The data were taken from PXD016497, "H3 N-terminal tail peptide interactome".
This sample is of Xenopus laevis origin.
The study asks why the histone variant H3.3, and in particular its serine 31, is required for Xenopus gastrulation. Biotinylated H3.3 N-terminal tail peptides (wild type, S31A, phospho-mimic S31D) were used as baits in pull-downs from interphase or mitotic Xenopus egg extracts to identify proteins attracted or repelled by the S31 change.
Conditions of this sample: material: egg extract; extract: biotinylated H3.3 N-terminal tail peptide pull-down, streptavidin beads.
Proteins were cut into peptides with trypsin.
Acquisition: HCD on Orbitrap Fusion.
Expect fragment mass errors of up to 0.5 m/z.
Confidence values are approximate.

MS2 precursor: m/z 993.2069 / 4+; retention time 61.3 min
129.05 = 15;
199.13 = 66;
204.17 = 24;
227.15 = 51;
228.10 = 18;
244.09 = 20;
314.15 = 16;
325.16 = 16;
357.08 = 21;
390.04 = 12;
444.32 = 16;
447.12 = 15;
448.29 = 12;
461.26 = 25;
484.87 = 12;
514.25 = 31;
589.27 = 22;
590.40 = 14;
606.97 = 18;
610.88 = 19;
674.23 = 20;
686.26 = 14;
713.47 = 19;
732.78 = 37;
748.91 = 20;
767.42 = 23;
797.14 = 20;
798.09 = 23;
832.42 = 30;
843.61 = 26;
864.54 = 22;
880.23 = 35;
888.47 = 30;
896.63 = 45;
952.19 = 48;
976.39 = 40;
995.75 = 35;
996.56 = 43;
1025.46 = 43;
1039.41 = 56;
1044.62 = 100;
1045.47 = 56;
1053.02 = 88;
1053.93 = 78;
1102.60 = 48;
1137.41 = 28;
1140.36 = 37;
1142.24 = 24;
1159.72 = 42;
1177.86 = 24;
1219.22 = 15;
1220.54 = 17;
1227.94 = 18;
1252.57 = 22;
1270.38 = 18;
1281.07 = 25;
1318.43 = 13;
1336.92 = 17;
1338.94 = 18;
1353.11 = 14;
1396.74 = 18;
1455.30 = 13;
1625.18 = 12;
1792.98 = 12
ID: LLVSM[Oxidation]C[Trioxidation]QGNRDENQNVNAQQAEQDAQRLYQAGEGK (50%); alternatively something else (50%)
Neutral mass: 3968.798 Da
What each peak is:
y1-H2O 129.05
a2 199.13
y2 204.17
b2 227.15
y4 390.04
y5-NH3 444.32
y5 461.26
y6 589.27
y11 2+ 610.88
y14 2+ 797.14
y15 2+ 832.42
y16 2+ or b8 896.63
y18 2+ 995.75
y27 3+ or b18 2+ 1025.46
y28 3+ 1044.62
y19 2+ 1053.02
y20 2+ 1102.60
y21 2+ 1159.72
y11 1220.54
y23 2+ 1281.07
b23 2+ 1318.43